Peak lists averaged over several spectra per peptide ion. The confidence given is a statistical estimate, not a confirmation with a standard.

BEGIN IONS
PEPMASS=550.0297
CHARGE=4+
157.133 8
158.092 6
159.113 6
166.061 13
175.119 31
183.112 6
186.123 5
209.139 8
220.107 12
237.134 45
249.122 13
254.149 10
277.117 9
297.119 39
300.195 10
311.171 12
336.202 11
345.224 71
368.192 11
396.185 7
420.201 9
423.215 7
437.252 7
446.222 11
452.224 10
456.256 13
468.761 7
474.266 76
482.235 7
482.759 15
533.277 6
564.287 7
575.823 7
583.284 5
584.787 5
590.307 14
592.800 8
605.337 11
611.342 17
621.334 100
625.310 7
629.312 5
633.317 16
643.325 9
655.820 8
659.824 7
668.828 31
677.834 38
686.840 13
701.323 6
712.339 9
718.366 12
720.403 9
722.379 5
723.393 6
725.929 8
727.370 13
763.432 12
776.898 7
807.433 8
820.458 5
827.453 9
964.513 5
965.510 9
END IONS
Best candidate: VHVM[+57.0215]SHALHYGTSVFEGIR
Confidence in the match: 0.45
Could also be: VHVMSH[+57.0215]ALHYGTSVFEGIR, 0.40; VHVMSHALH[+57.0215]YGTSVFEGIR, 0.15
Annotation (top candidate): y1 175.119, y3 345.224, y4 474.266, y5 621.334, y5^2+ 311.171, y6 720.403, y7 807.433, y9 965.510, y11^2+ 633.317, b2 237.134, b3 336.202, y1-17 158.092, y4-18 456.256, a2 209.139, internal FE-28 249.122, internal FE 277.117

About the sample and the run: Origin (species): Escherichia coli. The fragments were produced by HCD.